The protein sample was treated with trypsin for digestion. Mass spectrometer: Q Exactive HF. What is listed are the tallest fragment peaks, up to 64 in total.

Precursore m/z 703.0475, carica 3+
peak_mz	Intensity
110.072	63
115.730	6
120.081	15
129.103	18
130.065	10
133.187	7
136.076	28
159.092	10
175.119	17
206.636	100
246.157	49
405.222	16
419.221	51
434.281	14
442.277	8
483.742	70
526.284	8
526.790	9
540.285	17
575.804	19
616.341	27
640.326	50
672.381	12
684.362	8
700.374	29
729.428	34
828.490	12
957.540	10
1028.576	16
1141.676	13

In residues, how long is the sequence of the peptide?
The peptide has 19 residues.

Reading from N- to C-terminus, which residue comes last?
R (arginine).

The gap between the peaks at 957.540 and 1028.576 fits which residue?
The two peaks differ by 71.036; this matches alanine (A), residue mass 71.037.

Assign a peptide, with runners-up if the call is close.
TRTNNIHEIAEVLGIEAAR, probability 99%

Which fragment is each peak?
imm(H) at 110.072, y1 at 175.119, y2 at 246.157, b7++ at 419.221, b8++ at 483.742, b9++ at 540.285, b10++ at 575.804, y6 at 616.341, b11++ at 640.326, a6 at 672.381, b6 at 700.374, y7 at 729.428, y8 at 828.490, y9 at 957.540, y10 at 1028.576

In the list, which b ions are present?
b6, b7, b8, b9, b10 and b11.

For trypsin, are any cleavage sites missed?
n = 1; after R2.

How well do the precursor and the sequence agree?
Calc. m/z 703.0467, error +1.2 ppm.

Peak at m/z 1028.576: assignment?
m/z: 1028.576 | Ion: y10 | Description: the last 10 residues (AEVLGIEAAR), charge 1+